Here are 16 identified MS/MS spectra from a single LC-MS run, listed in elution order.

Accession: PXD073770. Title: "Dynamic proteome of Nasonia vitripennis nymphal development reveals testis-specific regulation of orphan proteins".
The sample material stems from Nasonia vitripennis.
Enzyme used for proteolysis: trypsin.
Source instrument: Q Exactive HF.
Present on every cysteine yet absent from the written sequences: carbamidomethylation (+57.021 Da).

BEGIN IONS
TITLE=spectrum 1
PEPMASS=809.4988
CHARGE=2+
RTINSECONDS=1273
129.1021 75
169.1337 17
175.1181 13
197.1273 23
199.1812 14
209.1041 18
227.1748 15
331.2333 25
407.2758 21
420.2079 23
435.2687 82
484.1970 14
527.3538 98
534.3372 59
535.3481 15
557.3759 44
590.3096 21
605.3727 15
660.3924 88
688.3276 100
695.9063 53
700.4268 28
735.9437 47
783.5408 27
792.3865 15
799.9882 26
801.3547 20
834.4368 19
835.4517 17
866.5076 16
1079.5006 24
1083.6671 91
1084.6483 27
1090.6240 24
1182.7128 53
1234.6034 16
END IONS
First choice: LLAHVANDKKPVIAK via the M+1 peak
Certainty: 99%
Interpreted peaks: 331.2333 is y3, 527.3538 is y5, 783.5408 is y7, 1182.7128 is y11, 660.3924 is y12^2+, 695.9063 is y13^2+, 227.1748 is b2, 435.2687 is b4, 534.3372 is b5, 605.3727 is b6, 834.4368 is b8, 1090.6240 is b10, 700.4268 is b13^2+, 735.9437 is b14^2+, 129.1021 is y1-H2O, 199.1812 is a2, 407.2758 is a4, 799.9882 is precursor-H2O^2+, 169.1337 is int(PV-CO), 197.1273 is int(PV), 209.1041 is int(AH)

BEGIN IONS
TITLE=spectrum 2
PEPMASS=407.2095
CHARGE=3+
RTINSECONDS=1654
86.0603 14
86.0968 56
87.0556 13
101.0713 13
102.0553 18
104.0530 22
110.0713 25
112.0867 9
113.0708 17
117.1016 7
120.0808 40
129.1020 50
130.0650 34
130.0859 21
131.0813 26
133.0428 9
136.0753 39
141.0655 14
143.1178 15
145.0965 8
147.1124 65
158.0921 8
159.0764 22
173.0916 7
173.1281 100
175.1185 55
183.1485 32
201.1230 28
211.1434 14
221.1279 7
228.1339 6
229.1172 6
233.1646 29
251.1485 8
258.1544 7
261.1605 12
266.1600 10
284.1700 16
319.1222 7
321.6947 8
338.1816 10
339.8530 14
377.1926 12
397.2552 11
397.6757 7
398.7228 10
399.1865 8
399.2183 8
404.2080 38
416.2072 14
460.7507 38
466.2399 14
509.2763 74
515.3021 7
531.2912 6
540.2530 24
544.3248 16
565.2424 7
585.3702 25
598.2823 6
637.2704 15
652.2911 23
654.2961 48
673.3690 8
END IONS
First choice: KTADMEFLHK
Certainty: 95%
Interpreted peaks: 147.1124 is y1, 284.1700 is y2, 397.2552 is y3, 544.3248 is y4, 673.3690 is y5, 416.2072 is b4, 129.1020 is y1-H2O, 130.0859 is y1-NH3, 266.1600 is y2-H2O, 399.1865 is b4-NH3, 86.0968 is imm. L/I, 102.0553 is imm. E, 104.0530 is imm. M, 110.0713 is imm. H, 120.0808 is imm. F

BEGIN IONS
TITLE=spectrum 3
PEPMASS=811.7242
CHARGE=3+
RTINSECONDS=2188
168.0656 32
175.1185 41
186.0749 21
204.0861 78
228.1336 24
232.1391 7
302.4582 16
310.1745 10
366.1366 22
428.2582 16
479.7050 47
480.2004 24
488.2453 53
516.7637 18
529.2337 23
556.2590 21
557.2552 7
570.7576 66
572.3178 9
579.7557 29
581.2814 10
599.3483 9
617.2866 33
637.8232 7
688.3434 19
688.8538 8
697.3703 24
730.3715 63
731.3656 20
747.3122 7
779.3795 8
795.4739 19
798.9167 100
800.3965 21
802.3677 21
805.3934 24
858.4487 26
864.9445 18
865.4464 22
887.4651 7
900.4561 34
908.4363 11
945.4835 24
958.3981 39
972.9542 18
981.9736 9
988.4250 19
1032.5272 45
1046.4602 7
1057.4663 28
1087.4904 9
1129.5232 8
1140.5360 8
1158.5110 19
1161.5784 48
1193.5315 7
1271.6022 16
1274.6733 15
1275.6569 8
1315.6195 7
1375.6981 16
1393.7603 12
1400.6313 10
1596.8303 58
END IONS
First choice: RFHDSDAEVTIESSKIEPTDR via the M+1 peak
Certainty: 99%
Interpreted peaks: 175.1185 is y1, 488.2453 is y4, 617.2866 is y5, 730.3715 is y6, 858.4487 is y7, 945.4835 is y8, 1032.5272 is y9, 516.7637 is y9^2+, 1161.5784 is y10, 581.2814 is y10^2+, 1274.6733 is y11, 637.8232 is y11^2+, 1375.6981 is y12, 688.3434 is y12^2+, 556.2590 is b4, 958.3981 is b8, 479.7050 is b8^2+, 1057.4663 is b9, 529.2337 is b9^2+, 1158.5110 is b10, 579.7557 is b10^2+, 1271.6022 is b11, 1400.6313 is b12, 908.4363 is b16^2+, 972.9542 is b17^2+, 1129.5232 is b20^2+, 570.7576 is b10-H2O^2+, 805.3934 is precursor-H2O^3+

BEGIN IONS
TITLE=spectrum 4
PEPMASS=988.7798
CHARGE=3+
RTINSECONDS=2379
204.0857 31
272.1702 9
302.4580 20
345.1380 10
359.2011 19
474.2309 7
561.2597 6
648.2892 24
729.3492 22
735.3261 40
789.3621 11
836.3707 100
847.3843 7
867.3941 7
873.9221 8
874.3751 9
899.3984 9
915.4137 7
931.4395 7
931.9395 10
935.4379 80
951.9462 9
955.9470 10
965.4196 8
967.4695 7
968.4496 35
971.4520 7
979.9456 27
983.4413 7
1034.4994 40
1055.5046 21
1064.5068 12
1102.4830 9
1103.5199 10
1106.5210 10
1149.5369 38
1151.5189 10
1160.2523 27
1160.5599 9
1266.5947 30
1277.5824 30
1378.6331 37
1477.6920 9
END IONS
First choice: TVDEKDTSTSSTSM[+15.9949]VTQDVVTSSSDSPR via the M+1 peak
Certainty: 99%
Interpreted peaks: 272.1702 is y2, 359.2011 is y3, 474.2309 is y4, 561.2597 is y5, 648.2892 is y6, 735.3261 is y7, 836.3707 is y8, 935.4379 is y9, 1034.4994 is y10, 1149.5369 is y11, 1277.5824 is y12, 1378.6331 is y13, 1477.6920 is y14, 789.3621 is b7, 1151.5189 is b11, 965.4196 is b18^2+, 847.3843 is y16-H2O^2+, 899.3984 is b17-NH3^2+, 345.1380 is int(TQD)

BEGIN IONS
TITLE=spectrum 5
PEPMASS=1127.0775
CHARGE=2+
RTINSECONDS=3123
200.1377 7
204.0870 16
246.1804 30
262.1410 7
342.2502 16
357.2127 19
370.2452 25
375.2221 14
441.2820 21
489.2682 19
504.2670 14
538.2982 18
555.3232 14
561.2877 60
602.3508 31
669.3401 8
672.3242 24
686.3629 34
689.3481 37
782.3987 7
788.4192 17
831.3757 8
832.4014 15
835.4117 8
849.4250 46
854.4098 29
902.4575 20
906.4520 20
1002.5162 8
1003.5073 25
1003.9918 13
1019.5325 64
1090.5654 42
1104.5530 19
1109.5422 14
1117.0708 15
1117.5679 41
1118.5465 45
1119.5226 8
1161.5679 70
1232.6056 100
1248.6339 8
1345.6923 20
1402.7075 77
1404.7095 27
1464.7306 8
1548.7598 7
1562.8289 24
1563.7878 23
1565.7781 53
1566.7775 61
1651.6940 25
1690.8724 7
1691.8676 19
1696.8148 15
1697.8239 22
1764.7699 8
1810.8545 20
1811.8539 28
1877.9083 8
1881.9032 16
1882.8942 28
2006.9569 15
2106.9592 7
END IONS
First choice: KAGIANMYGIAGTTNVQGEEVK via the M+2 peak
Certainty: 99%
Interpreted peaks: 246.1804 is y2, 375.2221 is y3, 504.2670 is y4, 561.2877 is y5, 689.3481 is y6, 788.4192 is y7, 902.4575 is y8, 1003.5073 is y9, 1104.5530 is y10, 1161.5679 is y11, 1232.6056 is y12, 1345.6923 is y13, 1402.7075 is y14, 1565.7781 is y15, 1696.8148 is y16, 1810.8545 is y17, 1881.9032 is y18, 200.1377 is b2, 370.2452 is b4, 441.2820 is b5, 555.3232 is b6, 686.3629 is b7, 849.4250 is b8, 906.4520 is b9, 1019.5325 is b10, 1090.5654 is b11, 1248.6339 is b13, 1690.8724 is b17, 357.2127 is y3-H2O, 672.3242 is y6-NH3, 1548.7598 is y15-NH3, 538.2982 is b6-NH3, 669.3401 is b7-NH3, 832.4014 is b8-NH3, 1002.5162 is b10-NH3, 342.2502 is a4, 1117.0708 is precursor-H2O^2+, 1117.5679 is precursor-NH3^2+, 1566.7775 is y15 iso1, 1691.8676 is b17 iso1, 1697.8239 is y16 iso1, 1811.8539 is y17 iso1, 1882.8942 is y18 iso1

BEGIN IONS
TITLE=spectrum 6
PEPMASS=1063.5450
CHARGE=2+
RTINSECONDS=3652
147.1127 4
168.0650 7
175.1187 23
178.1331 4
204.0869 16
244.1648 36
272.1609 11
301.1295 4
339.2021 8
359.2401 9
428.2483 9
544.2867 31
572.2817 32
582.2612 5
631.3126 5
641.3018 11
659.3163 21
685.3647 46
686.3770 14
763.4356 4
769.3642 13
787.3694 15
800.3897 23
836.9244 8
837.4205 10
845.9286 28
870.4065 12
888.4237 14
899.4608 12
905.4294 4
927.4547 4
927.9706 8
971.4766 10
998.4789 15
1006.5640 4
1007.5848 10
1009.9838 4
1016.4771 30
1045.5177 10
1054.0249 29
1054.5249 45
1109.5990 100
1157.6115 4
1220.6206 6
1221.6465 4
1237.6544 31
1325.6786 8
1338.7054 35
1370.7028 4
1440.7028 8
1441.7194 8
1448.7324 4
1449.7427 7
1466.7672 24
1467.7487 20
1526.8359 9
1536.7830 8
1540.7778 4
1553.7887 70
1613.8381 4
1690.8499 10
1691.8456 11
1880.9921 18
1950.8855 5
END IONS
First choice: LASYHSQTQPLVDYYALR via the M+1 peak
Certainty: 99%
Interpreted peaks: 175.1187 is y1, 359.2401 is y3, 685.3647 is y5, 800.3897 is y6, 899.4608 is y7, 1109.5990 is y9, 1237.6544 is y10, 1338.7054 is y11, 1466.7672 is y12, 1553.7887 is y13, 1690.8499 is y14, 845.9286 is y14^2+, 927.4547 is y15^2+, 272.1609 is b3, 572.2817 is b5, 659.3163 is b6, 787.3694 is b7, 888.4237 is b8, 1016.4771 is b9, 1325.6786 is b12, 1440.7028 is b13, 1220.6206 is y10-NH3, 1448.7324 is y12-H2O, 1449.7427 is y12-NH3, 1536.7830 is y13-NH3, 836.9244 is y14-H2O^2+, 837.4205 is y14-NH3^2+, 641.3018 is b6-H2O, 769.3642 is b7-H2O, 870.4065 is b8-H2O, 998.4789 is b9-H2O, 244.1648 is a3, 544.2867 is a5, 1054.0249 is precursor-H2O^2+, 1054.5249 is precursor-NH3^2+, 301.1295 is int(YH), 339.2021 is int(QPL), 1691.8456 is y14 iso1

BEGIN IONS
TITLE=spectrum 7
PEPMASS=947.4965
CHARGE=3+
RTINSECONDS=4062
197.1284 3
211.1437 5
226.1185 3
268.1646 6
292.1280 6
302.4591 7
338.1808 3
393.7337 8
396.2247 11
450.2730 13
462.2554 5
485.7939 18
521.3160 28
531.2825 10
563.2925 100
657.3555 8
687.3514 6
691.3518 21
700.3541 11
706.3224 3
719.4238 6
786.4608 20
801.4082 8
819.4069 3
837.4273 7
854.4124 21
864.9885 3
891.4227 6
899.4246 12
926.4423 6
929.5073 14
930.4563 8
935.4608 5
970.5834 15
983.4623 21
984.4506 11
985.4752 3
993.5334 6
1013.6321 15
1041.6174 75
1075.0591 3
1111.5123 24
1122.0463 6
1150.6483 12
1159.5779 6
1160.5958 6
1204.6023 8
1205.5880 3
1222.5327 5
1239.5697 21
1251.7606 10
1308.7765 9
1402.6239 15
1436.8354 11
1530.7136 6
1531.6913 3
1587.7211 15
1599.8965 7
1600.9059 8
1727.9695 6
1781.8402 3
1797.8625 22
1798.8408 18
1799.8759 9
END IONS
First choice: RPAPVPPAIAAPLGQYQQEYQPQYR via the M+2 peak
Certainty: 99%
Interpreted peaks: 338.1808 is y2, 563.2925 is y4, 691.3518 is y5, 854.4124 is y6, 983.4623 is y7, 1111.5123 is y8, 1239.5697 is y9, 1402.6239 is y10, 1587.7211 is y12, 1797.8625 is y14, 899.4246 is y14^2+, 1159.5779 is y20^2+, 521.3160 is b5, 786.4608 is b8, 393.7337 is b8^2+, 450.2730 is b9^2+, 970.5834 is b10, 485.7939 is b10^2+, 1041.6174 is b11, 1251.7606 is b13, 1308.7765 is b14, 1436.8354 is b15, 1599.8965 is b16, 1727.9695 is b17, 1222.5327 is y9-NH3, 926.4423 is y15-NH3^2+, 197.1284 is int(PV), 211.1437 is int(PL), 226.1185 is int(QP), 268.1646 is int(APV), 292.1280 is int(QY), 396.2247 is int(PLGQ), 1600.9059 is b16 iso1

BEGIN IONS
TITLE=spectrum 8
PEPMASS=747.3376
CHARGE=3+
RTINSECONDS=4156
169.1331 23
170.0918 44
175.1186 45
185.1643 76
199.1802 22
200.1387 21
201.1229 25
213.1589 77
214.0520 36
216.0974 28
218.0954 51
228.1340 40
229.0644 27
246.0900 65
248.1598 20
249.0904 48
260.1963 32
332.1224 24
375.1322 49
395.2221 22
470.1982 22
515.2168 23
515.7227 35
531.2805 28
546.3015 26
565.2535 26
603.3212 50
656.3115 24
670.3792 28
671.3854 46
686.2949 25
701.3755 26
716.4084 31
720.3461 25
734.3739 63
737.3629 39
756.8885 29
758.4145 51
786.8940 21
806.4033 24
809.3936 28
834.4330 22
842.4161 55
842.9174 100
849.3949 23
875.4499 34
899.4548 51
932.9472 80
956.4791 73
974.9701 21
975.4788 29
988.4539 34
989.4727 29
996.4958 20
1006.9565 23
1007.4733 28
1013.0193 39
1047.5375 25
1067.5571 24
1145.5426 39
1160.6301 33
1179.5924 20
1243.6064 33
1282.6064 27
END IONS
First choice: NMEPAWDLHGQYSTDVFTK via the M+1 peak
Certainty: 85%
Competing matches: other 15%
Interpreted peaks: 248.1598 is y2, 1145.5426 is y10, 1282.6064 is y11, 932.9472 is y16^2+, 246.0900 is b2, 375.1322 is b3, 988.4539 is y17-H2O^2+, 229.0644 is b2-NH3, 218.0954 is a2

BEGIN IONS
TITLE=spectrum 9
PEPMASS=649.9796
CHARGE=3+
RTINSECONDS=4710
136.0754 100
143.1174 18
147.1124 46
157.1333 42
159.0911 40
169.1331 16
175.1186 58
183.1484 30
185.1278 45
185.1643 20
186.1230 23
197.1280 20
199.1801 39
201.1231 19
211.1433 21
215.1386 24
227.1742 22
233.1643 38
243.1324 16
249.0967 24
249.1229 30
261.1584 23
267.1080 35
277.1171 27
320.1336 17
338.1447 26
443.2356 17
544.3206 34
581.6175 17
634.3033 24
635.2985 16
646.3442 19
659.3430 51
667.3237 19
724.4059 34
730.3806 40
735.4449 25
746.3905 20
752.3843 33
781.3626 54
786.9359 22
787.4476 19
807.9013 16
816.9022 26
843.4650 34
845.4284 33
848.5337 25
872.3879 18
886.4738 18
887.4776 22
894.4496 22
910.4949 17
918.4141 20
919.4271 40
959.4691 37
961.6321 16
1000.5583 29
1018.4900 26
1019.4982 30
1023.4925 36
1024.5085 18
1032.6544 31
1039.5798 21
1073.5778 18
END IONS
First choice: FLEEDGPSLNWDQIQR via the M+1 peak
Certainty: 90%
Interpreted peaks: 175.1186 is y1, 544.3206 is y4, 659.3430 is y5, 845.4284 is y6, 959.4691 is y7, 261.1584 is b2, 233.1643 is a2, 159.0911 is imm. W

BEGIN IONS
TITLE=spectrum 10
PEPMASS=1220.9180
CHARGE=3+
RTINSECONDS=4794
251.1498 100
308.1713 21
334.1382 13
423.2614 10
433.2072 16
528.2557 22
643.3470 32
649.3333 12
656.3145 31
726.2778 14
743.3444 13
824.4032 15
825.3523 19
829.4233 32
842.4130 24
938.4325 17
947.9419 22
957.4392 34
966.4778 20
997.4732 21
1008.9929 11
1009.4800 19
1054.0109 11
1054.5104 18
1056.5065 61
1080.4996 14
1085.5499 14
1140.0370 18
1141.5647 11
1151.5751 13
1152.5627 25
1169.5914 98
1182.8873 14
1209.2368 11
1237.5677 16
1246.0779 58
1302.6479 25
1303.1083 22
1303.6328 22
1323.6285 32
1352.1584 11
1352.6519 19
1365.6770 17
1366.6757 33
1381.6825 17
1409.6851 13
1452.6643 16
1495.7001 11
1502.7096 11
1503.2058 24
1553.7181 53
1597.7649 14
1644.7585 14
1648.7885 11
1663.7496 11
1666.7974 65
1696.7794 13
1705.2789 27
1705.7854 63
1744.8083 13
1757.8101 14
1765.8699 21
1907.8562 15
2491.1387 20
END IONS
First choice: IHGGYQSVDVIPDFDNHVITEGNWHWGYLYK via the M+1 peak
Certainty: 99%
Interpreted peaks: 423.2614 is y3, 643.3470 is y5, 829.4233 is y6, 966.4778 is y7, 1152.5627 is y8, 1323.6285 is y10, 1452.6643 is y11, 1553.7181 is y12, 1666.7974 is y13, 1765.8699 is y14, 1008.9929 is y16^2+, 1140.0370 is y18^2+, 2491.1387 is y20, 1246.0779 is y20^2+, 1352.1584 is y22^2+, 1502.7096 is y25^2+, 1705.2789 is y29^2+, 1182.8873 is y30^3+, 251.1498 is b2, 308.1713 is b3, 528.2557 is b5, 656.3145 is b6, 743.3444 is b7, 842.4130 is b8, 957.4392 is b9, 1056.5065 is b10, 1169.5914 is b11, 1381.6825 is b13, 1757.8101 is b16, 947.9419 is b17^2+, 997.4732 is b18^2+, 1054.0109 is b19^2+, 1648.7885 is y13-H2O, 1237.5677 is y20-NH3^2+, 1696.7794 is y29-NH3^2+, 824.4032 is b8-H2O, 1151.5751 is b11-H2O, 1054.5104 is b19^2+ iso1, 1352.6519 is y22^2+ iso1, 1503.2058 is y25^2+ iso1, 1705.7854 is y29^2+ iso1

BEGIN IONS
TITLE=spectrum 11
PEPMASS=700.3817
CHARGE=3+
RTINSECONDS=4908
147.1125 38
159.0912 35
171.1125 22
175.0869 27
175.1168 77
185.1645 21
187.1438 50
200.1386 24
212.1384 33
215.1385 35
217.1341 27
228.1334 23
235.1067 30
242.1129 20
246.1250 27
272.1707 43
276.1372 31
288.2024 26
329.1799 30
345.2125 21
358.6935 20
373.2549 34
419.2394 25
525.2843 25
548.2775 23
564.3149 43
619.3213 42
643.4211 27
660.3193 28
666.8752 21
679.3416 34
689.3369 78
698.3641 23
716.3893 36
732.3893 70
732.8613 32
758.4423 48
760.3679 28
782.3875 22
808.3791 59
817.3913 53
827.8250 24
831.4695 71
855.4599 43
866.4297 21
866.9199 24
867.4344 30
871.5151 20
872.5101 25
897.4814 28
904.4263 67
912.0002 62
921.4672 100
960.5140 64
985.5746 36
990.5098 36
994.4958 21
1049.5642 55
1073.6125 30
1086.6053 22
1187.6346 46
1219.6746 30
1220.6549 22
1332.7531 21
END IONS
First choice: M[+15.9949]KLDYVLGLKIEDFLER via the M+1 peak
Certainty: 99%
Interpreted peaks: 175.1168 is y1, 564.3149 is y4, 679.3416 is y5, 808.3791 is y6, 921.4672 is y7, 1219.6746 is y10, 1332.7531 is y11, 666.8752 is y11^2+, 855.4599 is y14^2+, 912.0002 is y15^2+, 276.1372 is b2, 1049.5642 is b9, 525.2843 is b9^2+, 904.4263 is y7-NH3, 212.1384 is b2-CH4SO, 985.5746 is b9-CH4SO

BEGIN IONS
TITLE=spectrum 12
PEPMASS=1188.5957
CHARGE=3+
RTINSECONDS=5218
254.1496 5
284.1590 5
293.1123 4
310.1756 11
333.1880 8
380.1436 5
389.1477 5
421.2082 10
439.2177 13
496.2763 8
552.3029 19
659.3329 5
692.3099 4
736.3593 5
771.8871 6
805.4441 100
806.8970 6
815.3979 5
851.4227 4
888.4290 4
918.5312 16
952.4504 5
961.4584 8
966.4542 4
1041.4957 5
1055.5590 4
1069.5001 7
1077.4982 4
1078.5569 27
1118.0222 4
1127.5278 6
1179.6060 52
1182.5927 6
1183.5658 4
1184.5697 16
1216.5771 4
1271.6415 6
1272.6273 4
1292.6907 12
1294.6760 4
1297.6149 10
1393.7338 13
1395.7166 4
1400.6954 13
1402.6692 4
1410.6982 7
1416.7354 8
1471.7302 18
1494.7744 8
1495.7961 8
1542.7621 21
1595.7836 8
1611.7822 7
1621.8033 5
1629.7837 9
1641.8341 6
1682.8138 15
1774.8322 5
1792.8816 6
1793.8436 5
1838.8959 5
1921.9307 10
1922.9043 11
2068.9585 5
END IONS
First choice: STLLSTLTHTESEAASYEFTTLTCIPGVIEYK via the M+1 peak
Certainty: 99%
Interpreted peaks: 310.1756 is y2, 439.2177 is y3, 552.3029 is y4, 805.4441 is y7, 918.5312 is y8, 1078.5569 is y9, 1179.6060 is y10, 1292.6907 is y11, 1393.7338 is y12, 1494.7744 is y13, 1641.8341 is y14, 1055.5590 is b10, 1271.6415 is b12, 1400.6954 is b13, 1471.7302 is b14, 736.3593 is b14^2+, 1542.7621 is b15, 771.8871 is b15^2+, 1629.7837 is b16, 815.3979 is b16^2+, 1792.8816 is b17, 1921.9307 is b18, 961.4584 is b18^2+, 2068.9585 is b19, 421.2082 is y3-H2O, 284.1590 is b3-H2O, 1611.7822 is b16-H2O, 1774.8322 is b17-H2O, 952.4504 is b18-H2O^2+, 1183.5658 is b22-H2O^2+, 1182.5927 is precursor-NH3^3+, 254.1496 is int(PGV), 293.1123 is int(YE), 380.1436 is int(SYE), 496.2763 is int(PGVIE)

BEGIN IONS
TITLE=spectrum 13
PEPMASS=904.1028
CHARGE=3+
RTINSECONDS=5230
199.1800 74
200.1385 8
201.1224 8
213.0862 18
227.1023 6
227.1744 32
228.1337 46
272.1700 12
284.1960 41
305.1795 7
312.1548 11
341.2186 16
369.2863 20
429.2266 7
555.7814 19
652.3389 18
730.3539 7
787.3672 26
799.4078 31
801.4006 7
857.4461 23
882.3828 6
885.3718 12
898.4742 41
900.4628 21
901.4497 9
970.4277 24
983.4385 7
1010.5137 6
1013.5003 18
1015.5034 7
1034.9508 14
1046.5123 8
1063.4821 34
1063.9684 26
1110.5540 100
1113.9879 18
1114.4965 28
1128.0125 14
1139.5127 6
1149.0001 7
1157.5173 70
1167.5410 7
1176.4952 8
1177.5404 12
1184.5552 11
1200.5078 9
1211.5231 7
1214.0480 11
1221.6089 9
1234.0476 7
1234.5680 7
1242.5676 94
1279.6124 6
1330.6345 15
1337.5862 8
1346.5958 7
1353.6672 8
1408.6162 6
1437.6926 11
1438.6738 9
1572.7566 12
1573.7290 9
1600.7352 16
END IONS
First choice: LIGISTWGIGCAEGYPDVFTNVYR plus a sodium ion in place of a proton (+21.982 Da), site not determined
Certainty: 90%
Interpreted peaks: 652.3389 is y5, 799.4078 is y6, 898.4742 is y7, 1013.5003 is y8, 1110.5540 is y9, 555.7814 is y9^2+, 1330.6345 is y11, 885.3718 is y15^2+, 970.4277 is y17^2+, 1063.4821 is y18^2+, 1113.9879 is y19^2+, 1157.5173 is y20^2+, 1214.0480 is y21^2+, 1242.5676 is y22^2+, 227.1744 is b2, 284.1960 is b3, 1437.6926 is b14, 1600.7352 is b15, 1149.0001 is y20-NH3^2+, 1234.0476 is y22-NH3^2+, 199.1800 is a2, 201.1224 is int(IS), 213.0862 is int(PD), 228.1337 is int(GIG), 312.1548 is int(PDV), 1114.4965 is y19^2+ iso1

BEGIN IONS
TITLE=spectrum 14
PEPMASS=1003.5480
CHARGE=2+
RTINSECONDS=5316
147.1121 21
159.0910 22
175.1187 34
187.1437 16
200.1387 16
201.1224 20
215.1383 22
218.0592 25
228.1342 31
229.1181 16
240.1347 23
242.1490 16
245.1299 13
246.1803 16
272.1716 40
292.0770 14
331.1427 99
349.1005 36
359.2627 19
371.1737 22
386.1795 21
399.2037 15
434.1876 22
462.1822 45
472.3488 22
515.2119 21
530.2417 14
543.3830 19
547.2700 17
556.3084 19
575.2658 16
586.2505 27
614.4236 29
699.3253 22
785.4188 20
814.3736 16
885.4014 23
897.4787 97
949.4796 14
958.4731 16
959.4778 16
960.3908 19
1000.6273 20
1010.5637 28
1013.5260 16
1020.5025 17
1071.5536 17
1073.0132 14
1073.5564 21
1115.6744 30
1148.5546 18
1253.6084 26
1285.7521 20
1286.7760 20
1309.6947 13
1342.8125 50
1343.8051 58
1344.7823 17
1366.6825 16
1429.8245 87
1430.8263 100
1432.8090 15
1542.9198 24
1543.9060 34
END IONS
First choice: IGCMLSGGLDSSLVAALLVK via the M+2 peak
Certainty: 99%
Interpreted peaks: 147.1121 is y1, 246.1803 is y2, 359.2627 is y3, 472.3488 is y4, 543.3830 is y5, 614.4236 is y6, 1000.6273 is y10, 1115.6744 is y11, 1285.7521 is y13, 1429.8245 is y15, 1542.9198 is y16, 331.1427 is b3, 462.1822 is b4, 575.2658 is b5, 434.1876 is a4, 547.2700 is a5, 228.1342 is int(GGL), 242.1490 is int(VAA), 349.1005 is int(GCM), 1430.8263 is y15 iso1

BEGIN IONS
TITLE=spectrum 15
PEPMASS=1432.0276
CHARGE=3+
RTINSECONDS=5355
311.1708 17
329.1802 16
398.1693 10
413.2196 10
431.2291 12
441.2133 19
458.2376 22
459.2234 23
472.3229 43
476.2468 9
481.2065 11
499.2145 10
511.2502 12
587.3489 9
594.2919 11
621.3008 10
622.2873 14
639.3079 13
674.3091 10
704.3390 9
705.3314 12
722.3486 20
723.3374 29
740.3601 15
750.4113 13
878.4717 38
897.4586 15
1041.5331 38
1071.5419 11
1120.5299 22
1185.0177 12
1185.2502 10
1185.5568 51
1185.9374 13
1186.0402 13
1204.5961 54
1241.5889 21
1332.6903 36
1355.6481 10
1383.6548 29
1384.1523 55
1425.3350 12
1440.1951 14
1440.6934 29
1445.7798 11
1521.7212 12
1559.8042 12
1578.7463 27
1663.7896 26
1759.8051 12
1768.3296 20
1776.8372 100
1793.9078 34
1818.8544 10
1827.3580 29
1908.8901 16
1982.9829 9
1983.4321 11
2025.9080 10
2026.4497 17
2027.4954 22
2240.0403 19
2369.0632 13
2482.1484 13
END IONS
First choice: QISFYTPEGLNYLGNIIEGNCDSFNIKYYGAYDLLAR via the M+2 peak
Certainty: 99%
Interpreted peaks: 472.3229 is y4, 587.3489 is y5, 750.4113 is y6, 878.4717 is y8, 1041.5331 is y9, 1204.5961 is y10, 1332.6903 is y11, 1445.7798 is y12, 1559.8042 is y13, 1793.9078 is y15, 897.4586 is y15^2+, 2240.0403 is y19, 1120.5299 is y19^2+, 2369.0632 is y20, 1185.0177 is y20^2+, 2482.1484 is y21, 1241.5889 is y21^2+, 1383.6548 is y24^2+, 1440.1951 is y25^2+, 1521.7212 is y26^2+, 1578.7463 is y27^2+, 1663.7896 is y29^2+, 1776.8372 is y31^2+, 1827.3580 is y32^2+, 1908.8901 is y33^2+, 329.1802 is b3, 476.2468 is b4, 639.3079 is b5, 740.3601 is b6, 431.2291 is y8-NH3^2+, 594.2919 is y10-NH3^2+, 1768.3296 is y31-NH3^2+, 1818.8544 is y32-NH3^2+, 311.1708 is b3-H2O, 458.2376 is b4-H2O, 459.2234 is b4-NH3, 621.3008 is b5-H2O, 622.2873 is b5-NH3, 722.3486 is b6-H2O, 723.3374 is b6-NH3, 1425.3350 is precursor-H2O^3+, 398.1693 is int(SFY), 499.2145 is int(SFYT), 511.2502 is int(ISFY), 674.3091 is int(PEGLNY), 1384.1523 is y24^2+ iso1, 1440.6934 is y25^2+ iso1

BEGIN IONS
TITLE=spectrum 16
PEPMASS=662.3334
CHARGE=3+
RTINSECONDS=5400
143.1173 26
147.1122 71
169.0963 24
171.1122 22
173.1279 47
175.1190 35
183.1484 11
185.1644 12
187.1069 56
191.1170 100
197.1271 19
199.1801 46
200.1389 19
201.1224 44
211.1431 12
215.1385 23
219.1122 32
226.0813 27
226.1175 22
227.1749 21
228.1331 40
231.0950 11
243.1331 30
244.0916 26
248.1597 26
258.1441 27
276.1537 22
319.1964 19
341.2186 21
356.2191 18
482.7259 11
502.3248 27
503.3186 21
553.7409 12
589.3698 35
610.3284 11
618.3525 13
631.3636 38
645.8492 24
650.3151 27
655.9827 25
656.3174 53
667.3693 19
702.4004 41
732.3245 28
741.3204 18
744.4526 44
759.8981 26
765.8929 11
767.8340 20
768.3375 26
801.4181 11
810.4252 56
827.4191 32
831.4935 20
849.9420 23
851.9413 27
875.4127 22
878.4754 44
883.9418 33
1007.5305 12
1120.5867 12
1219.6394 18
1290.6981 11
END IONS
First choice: AFM[+15.9949]TADLPNELIELLEK plus a sodium ion in place of a proton (+21.982 Da), site not determined
Certainty: 90%
Interpreted peaks: 147.1122 is y1, 276.1537 is y2, 502.3248 is y4, 631.3636 is y5, 744.4526 is y6, 1219.6394 is y10, 610.3284 is y10^2+, 759.8981 is y13^2+, 810.4252 is y14^2+, 883.9418 is y15^2+, 219.1122 is b2, 258.1441 is y2-H2O, 801.4181 is y14-H2O^2+, 851.9413 is y15-CH4SO^2+, 191.1170 is a2, 356.2191 is int(LIE)